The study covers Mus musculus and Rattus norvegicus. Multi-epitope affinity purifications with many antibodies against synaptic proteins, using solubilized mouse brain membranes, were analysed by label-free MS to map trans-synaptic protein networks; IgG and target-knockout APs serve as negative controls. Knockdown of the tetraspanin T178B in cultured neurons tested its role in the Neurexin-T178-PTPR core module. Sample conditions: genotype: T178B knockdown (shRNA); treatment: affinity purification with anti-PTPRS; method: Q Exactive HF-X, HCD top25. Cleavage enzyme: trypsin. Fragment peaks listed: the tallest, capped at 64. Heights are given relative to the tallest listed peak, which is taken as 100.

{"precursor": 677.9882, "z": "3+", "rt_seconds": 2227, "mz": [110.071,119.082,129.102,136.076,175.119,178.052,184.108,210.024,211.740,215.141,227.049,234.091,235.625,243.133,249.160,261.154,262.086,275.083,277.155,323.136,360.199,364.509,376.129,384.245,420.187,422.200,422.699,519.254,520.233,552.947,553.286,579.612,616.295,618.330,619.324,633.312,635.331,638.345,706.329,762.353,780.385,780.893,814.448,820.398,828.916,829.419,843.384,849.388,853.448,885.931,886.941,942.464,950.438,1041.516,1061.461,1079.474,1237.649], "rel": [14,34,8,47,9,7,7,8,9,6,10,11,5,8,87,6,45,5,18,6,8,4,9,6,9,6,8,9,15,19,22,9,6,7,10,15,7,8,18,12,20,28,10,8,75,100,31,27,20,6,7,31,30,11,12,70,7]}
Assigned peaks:
mz,ion
175.119,y1 +R
706.329,y7
843.384,y8 +H
422.200,y8++
942.464,y9 +V
1041.516,y10 +V
1237.649,y12 +PV
619.324,y12++
780.385,y16++
828.916,y17++ +P
552.947,y17+++
885.931,y18++ +N
262.086,b2 +TC[+57.0215]
376.129,b3 +N
820.398,y17-NH3++
234.091,a2
323.136,int(PD[-18.0106]AG)
420.187,int(PPD[-18.0106]AG)
519.254,int(PD[-18.0106]AGPV)
110.071,H immonium
553.286,y17+++ isotope
780.893,y16++ isotope
829.419,y17++ isotope
Proposed peptide: TC[+57.0215]NPPD[-18.0106]AGPVVVHC[+57.0215]SAGVGR (prob. 35%)
Observed mass: 2030.943 Da